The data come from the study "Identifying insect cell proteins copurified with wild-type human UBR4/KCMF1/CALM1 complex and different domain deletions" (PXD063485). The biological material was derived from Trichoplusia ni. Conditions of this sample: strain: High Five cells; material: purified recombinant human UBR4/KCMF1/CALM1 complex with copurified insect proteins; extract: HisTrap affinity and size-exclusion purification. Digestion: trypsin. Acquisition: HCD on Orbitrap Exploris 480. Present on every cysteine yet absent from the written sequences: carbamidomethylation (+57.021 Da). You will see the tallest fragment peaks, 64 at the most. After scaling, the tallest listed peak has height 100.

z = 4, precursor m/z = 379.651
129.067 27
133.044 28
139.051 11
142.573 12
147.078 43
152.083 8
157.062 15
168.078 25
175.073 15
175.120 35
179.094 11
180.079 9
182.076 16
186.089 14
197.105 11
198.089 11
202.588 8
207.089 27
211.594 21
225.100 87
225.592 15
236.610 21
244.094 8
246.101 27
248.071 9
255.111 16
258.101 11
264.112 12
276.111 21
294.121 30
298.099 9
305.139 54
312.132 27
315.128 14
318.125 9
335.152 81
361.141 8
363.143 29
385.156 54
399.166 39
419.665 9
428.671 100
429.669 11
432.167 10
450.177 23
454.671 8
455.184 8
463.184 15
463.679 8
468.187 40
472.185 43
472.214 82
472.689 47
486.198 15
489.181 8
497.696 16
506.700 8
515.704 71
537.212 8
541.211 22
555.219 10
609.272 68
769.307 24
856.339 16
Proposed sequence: HSSSSSSSCHHCR, 0.99
Molecular formula: C55H86N24O23S2
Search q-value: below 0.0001
Source protein: Uncharacterized protein LOC113496134 (LOC113496134, A0A7E5VRY9)
Residues: 307-319
Order taken from the database: H1-S2
Marked peaks: 428.671 -> y6++, 225.100 -> b2, 472.214 -> y3, 335.152 -> y2, 515.704 -> y8++, 609.272 -> y4, 305.139 -> y4++, 385.156 -> y5++, 472.689 -> y7++ iso1, 472.185 -> y7++, 147.078 -> internal SS-CO, 468.187 -> b5-H2O, 399.166 -> b4, 175.120 -> y1, 294.121 -> b3-H2O, 133.044 -> imm C(cam), 312.132 -> b3, 207.089 -> b2-H2O, 168.078 -> y2++, 769.307 -> y5, 236.610 -> y3++, 856.339 -> y6, 157.062 -> internal SS-H2O, 175.073 -> internal SS, 486.198 -> b5, 463.184 -> y7-H2O++, 315.128 -> y7+++, 197.105 -> a2, 555.219 -> b6-H2O, 318.125 -> y2-NH3, 298.099 -> internal CH, 419.665 -> y6-H2O++, 248.071 -> internal SC, 455.184 -> y3-NH3, 463.679 -> y7-NH3++, 506.700 -> y8-H2O++